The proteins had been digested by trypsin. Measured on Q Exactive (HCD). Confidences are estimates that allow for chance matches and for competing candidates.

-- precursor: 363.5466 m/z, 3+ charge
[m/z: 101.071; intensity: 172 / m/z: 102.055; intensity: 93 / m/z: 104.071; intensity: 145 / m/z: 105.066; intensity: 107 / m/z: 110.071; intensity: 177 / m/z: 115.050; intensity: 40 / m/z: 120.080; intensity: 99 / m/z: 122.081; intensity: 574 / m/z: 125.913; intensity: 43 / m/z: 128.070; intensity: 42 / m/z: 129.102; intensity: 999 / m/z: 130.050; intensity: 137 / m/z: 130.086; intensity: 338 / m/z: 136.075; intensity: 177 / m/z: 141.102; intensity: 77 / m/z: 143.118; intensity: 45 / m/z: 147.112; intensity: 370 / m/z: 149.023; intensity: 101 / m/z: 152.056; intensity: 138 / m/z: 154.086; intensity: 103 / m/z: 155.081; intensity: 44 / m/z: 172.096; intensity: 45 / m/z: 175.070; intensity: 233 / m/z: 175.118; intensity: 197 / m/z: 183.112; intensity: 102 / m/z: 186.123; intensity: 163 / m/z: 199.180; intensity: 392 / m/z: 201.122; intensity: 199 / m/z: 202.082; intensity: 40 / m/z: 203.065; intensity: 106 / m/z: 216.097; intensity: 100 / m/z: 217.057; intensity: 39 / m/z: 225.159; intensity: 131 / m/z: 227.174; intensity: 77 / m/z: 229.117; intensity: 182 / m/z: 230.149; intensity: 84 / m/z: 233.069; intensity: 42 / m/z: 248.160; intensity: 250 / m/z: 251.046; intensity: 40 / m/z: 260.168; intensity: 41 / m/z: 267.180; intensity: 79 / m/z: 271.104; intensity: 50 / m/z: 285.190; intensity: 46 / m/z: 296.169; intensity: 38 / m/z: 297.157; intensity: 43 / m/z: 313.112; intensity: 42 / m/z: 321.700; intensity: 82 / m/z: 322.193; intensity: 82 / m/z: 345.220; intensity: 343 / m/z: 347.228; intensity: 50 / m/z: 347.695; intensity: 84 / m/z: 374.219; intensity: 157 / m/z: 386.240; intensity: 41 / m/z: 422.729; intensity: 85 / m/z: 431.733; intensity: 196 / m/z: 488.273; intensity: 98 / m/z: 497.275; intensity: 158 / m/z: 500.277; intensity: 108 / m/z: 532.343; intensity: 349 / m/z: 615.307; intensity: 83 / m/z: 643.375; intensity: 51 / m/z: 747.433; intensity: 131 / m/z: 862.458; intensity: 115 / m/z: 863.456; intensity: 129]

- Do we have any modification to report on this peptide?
  The answer is no.

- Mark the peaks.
  101.071 (Imm-Q), 129.102 (y1-H2O), 130.086 (y1-NH3), 147.112 (y1), 199.180 (a2), 227.174 (b2), 230.149 (y2-H2O), 248.160 (y2), 285.190 (int. GKV), 321.700 (y6-H2O(2+)), 322.193 (y6-NH3(2+)), 347.228 (y3), 374.219 (y7(2+)), 386.240 (int. GKVT), 422.729 (y8-H2O(2+)), 431.733 (y8(2+)), 488.273 (y9(2+)), 532.343 (y5), 643.375 (y6-NH3), 747.433 (y7), 862.458 (y8)

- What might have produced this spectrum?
  LLDSQGKVTK
Probability correct: 99%
Other contenders: none

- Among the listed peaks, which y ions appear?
  y1, y2, y3, y5, y7, y8 and y9.

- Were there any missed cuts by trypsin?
  1 found, after K7.

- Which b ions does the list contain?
  b2.